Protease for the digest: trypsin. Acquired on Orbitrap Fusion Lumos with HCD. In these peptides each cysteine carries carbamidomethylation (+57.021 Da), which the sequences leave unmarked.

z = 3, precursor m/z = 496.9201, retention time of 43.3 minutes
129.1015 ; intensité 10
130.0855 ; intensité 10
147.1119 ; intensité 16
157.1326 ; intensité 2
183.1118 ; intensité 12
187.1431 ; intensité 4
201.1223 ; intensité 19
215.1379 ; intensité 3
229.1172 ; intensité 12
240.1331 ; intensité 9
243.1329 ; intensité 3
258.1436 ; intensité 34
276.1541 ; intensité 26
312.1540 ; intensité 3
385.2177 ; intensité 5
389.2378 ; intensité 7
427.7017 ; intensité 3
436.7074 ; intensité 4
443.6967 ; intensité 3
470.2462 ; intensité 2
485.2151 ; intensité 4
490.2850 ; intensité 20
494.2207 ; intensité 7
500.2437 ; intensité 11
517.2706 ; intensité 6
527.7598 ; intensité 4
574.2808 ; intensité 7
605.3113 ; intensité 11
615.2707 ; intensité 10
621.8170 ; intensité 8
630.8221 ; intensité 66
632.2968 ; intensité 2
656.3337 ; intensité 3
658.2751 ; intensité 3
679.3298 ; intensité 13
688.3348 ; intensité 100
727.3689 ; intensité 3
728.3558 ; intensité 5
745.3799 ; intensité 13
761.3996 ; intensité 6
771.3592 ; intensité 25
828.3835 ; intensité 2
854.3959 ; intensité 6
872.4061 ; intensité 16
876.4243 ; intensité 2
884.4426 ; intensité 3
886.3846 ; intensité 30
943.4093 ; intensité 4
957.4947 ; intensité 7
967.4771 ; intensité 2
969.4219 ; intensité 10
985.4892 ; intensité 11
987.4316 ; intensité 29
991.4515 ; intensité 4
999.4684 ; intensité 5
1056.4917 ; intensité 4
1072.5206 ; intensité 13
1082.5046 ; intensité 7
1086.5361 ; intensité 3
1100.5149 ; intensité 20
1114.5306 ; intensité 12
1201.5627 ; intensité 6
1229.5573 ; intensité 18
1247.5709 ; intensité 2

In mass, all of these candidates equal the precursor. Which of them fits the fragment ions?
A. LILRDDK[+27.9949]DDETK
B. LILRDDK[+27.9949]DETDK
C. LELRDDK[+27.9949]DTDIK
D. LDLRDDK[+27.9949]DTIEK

Best fit: D
Matched b and y ions: 2 for A, 2 for B, 5 for C and 17 for D.

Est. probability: 90%
Fragment annotation:
| m/z | ion |
|---|---|
| 129.1015 | y1-H2O |
| 130.0855 | y1-NH3 |
| 147.1119 | y1 |
| 187.1431 | internal TI-CO |
| 201.1223 | a2 |
| 215.1379 | internal TI |
| 229.1172 | b2 |
| 243.1329 | internal IE |
| 258.1436 | y2-H2O |
| 276.1541 | y2 |
| 385.2177 | internal DLR |
| 389.2378 | y3 |
| 490.2850 | y4 |
| 500.2437 | b8^2 |
| 574.2808 | y9^2 |
| 605.3113 | y5 |
| 621.8170 | y10-H2O^2 |
| 630.8221 | y10^2 |
| 679.3298 | y11-H2O^2 |
| 688.3348 | y11^2 |
| 728.3558 | b6 |
| 761.3996 | y6 |
| 876.4243 | y7 |
| 884.4426 | b7 |
| 991.4515 | y8 |
| 999.4684 | b8 |
| 1072.5206 | a9 |
| 1082.5046 | b9-H2O |
| 1100.5149 | b9 |